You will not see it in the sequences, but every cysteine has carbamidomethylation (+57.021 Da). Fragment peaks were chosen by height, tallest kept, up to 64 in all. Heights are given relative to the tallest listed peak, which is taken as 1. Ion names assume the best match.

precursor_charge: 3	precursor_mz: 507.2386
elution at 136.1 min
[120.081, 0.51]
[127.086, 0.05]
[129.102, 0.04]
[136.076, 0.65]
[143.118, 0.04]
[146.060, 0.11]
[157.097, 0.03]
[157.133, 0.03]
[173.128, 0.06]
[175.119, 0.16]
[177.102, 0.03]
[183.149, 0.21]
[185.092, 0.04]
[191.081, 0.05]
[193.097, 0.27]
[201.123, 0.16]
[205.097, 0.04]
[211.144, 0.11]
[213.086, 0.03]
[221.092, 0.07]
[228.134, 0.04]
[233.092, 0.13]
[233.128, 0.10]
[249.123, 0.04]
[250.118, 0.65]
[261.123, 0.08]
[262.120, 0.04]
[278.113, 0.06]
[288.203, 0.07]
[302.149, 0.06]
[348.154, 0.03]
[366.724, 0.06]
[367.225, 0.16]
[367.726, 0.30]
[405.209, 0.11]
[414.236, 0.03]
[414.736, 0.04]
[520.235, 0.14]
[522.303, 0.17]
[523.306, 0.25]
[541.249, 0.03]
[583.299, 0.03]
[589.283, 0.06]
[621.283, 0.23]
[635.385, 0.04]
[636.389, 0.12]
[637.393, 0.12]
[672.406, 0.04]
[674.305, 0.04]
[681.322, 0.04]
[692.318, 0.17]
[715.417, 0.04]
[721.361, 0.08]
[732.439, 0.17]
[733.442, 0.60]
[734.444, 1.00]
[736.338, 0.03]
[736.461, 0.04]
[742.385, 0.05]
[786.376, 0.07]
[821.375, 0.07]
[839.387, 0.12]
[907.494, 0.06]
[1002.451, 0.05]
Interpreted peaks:
120.081,immonium F
136.076,immonium Y
175.119,y1
193.097,a2
221.092,b2
348.154,int. SPY
405.209,y3
520.235,y4
541.249,y9-H2O 2+
621.283,y5
674.305,y6-H2O
681.322,b6
692.318,y6
821.375,y7-H2O
839.387,y7
1002.451,y8
Peptide matches:
#1 GYISPYFATDTER (high)
Formula: C69H98N16O23
Theoretical neutral mass: 1518.6991 Da
Mass error: -3.4 ppm
Intensity explained: 31%
Bond coverage: 8 of 12
Observed mass: 1518.694 Da

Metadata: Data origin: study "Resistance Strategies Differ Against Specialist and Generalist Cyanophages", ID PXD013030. Sample details: organism: Synechococcus; treatment: cyanophage infection. For digestion, trypsin was used. Note that the data were acquired on Q Exactive with HCD fragmentation.